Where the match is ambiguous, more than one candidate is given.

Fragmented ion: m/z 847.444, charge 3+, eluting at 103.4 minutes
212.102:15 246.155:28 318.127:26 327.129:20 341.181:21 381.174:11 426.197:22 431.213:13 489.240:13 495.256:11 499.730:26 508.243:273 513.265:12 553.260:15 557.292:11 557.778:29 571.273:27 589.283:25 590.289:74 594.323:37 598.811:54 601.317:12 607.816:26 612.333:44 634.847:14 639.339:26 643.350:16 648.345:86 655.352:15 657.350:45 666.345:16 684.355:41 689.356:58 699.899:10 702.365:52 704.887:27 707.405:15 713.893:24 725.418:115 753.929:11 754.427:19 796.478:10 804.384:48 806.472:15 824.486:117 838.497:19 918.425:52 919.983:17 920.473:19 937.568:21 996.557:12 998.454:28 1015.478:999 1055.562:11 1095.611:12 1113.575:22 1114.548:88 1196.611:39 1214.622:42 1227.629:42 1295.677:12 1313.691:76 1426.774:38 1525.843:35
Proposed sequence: TTDLSALPDKATVLVPNDVTNEAR
Confidence: very strong
Other possibilities: none
PTMs: none | Molecular formula: C108H182N30O40 | Calculated monoisotopic mass: 2539.3130 Da | Intensity explained: 83% | Cleavages seen: 15 of 23 | Protein: NLPA lipoprotein (CLOSTASPAR_03653, C0D313) | Protein's organism: [Clostridium] asparagiforme
Explained peaks: 212.102 = int PN, 246.155 = y2, 318.127 = b3, 327.129 = int PND, 341.181 = int PDK, 426.197 = int VPND, 431.213 = b4, 489.240 = y4, 499.730 = y9-NH3^2+, 508.243 = y9^2+, 513.265 = b10-NH3^2+, 557.292 = b11^2+, 557.778 = y10^2+, 571.273 = b6-H2O, 589.283 = b6, 590.289 = y5, 598.811 = b12-H2O^2+, 607.816 = b12^2+, 612.333 = int PDKATV, 648.345 = b13-H2O^2+, 657.350 = b13^2+, 684.355 = b7-H2O, 689.356 = y6, 702.365 = b7, 704.887 = b14-H2O^2+, 713.893 = b14^2+, 754.427 = b15-H2O^2+, 804.384 = y7, 918.425 = y8, 919.983 = y17^2+, 998.454 = y9-NH3, 1015.478 = y9, 1055.562 = y20^2+, 1113.575 = b11, 1114.548 = y10, 1196.611 = b12-H2O, 1214.622 = b12, 1227.629 = y11, 1295.677 = b13-H2O, 1313.691 = b13, 1426.774 = b14, 1525.843 = b15

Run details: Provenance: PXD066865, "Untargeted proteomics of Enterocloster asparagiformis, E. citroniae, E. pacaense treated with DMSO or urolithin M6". The sample: material: cell lysate; treatment: vehicle (DMSO); time: 4 h. The protein sample was treated with trypsin for digestion. Analysis was carried out on Orbitrap Fusion.